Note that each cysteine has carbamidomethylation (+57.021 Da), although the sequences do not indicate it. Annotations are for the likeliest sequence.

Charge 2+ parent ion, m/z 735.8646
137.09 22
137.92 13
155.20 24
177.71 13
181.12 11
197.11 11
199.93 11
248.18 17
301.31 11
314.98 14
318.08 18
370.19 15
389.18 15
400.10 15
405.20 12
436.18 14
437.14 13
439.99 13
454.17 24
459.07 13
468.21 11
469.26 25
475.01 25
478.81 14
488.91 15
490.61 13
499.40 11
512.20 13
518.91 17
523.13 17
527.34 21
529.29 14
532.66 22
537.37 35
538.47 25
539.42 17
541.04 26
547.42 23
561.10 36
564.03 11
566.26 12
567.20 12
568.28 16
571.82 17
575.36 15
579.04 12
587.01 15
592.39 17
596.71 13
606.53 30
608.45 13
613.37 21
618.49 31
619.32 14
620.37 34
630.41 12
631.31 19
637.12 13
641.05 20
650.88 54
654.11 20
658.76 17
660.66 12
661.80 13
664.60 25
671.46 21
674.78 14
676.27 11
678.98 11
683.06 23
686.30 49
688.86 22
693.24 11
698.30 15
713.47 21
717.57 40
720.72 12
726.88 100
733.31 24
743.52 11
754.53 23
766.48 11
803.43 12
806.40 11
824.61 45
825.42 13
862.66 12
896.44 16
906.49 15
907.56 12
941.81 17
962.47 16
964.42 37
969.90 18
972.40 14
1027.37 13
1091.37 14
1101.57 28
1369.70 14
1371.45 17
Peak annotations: [(155.20, "y1"), (389.18, "y3"), (575.36, "y5"), (717.57, "y7"), (1101.57, "y10"), (650.88, "y12++"), (686.30, "y13++"), (370.19, "b4"), (754.53, "b7"), (896.44, "b9"), (301.31, "y2-NH3"), (512.20, "b5-H2O"), (726.88, "precursor-H2O++")]
Sequence: VAAQCSHAAVSAYK[+8.0142]
Confidence: almost certain
Mods: a heavy SILAC label on K14; Elemental formula: C56[13C]6H99N17[15N]2O20S; Theoretical neutral mass: 1469.7176 Da; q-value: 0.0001; Protein: Peptidyl-tRNA hydrolase 2, mitochondrial (PTRH2, Q9Y3E5); Position in protein: 82-95; Taxon: Homo sapiens

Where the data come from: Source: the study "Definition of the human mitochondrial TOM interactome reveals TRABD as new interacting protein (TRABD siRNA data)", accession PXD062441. Sample: Homo sapiens. Sample conditions: strain: HEK293 Flp-In T-REx; material: whole cell lysate; medium: SILAC DMEM high glucose with 10% dialyzed FBS; time: 72 h after siRNA transfection; silac mix: TRABD siRNA versus non-targeting siRNA. The proteins underwent trypsin digestion. Instrument: Orbitrap Ascend; fragmentation: HCD. MS2 resolution: low (0.5 m/z tolerance).